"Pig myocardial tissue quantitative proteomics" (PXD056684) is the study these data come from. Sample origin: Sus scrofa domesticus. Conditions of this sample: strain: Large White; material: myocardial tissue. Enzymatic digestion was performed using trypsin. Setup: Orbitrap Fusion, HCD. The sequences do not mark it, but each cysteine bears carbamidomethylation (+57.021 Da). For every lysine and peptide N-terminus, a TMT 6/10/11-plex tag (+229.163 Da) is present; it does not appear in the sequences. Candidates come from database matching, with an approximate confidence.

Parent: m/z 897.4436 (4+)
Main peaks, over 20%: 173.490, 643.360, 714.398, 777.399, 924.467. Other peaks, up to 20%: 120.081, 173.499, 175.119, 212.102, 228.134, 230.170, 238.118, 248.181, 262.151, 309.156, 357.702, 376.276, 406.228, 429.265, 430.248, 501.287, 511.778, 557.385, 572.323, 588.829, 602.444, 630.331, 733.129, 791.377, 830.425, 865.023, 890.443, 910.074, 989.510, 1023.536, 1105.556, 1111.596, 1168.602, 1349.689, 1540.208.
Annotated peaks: imm(F) = 120.081; y1 = 175.119; int(QV) = 228.134; intact tag = 230.170; b2 = 430.248; b3 = 501.287; b4 = 572.323; y6 = 630.331; b5 = 643.360; b6 = 714.398; y7 = 777.399; y8 = 924.467; y9 = 1023.536; b11 = 1111.596; y12 = 1349.689
Leading candidate: AEAAAAPASAAGP(+15.99)GQMSFTFASPTQVFFNGANVR
Estimated probability: 0.65
Other possibilities: AEAAAAPASAAGPGQM(+15.99)SFTFASPTQVFFNGANVR - 0.20
Same sequence; the site is what is uncertain.
Neutral mass: 3585.745 Da